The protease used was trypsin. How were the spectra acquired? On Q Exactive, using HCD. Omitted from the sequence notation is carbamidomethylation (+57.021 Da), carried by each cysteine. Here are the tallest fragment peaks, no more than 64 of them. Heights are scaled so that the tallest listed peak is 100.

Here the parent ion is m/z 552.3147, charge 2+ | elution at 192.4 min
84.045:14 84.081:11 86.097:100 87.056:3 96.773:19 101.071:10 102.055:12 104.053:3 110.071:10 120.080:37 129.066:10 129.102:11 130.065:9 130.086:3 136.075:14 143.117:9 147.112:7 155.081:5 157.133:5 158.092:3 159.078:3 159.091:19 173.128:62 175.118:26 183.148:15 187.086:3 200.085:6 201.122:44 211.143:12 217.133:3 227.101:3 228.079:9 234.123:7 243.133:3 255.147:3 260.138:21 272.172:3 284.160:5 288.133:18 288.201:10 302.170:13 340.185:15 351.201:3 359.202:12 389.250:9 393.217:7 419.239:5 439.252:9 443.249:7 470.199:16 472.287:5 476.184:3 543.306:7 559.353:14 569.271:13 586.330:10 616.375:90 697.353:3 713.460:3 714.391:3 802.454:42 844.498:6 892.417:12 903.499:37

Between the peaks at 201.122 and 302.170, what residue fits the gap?
The step is 101.048; threonine (T) has residue mass 101.048 and matches it.

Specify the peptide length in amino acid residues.
10 residues long.

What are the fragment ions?
86.097 immonium L/I; 158.092 y1-NH3; 159.091 immonium W; 173.128 a2; 175.118 y1; 201.122 b2; 260.138 int(TW-CO); 284.160 b3-H2O; 288.133 int(TW); 288.201 y2; 302.170 b3; 389.250 y3; 393.217 y7-NH3++; 443.249 y8-H2O++; 543.306 precursor-H2O++; 559.353 y5; 616.375 y6; 802.454 y7; 903.499 y8

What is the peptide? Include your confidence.
SLTWGGITLR (secure, 99%)

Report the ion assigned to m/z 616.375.
m/z 616.375 = y6; the last 6 residues (GGITLR), charge 1+.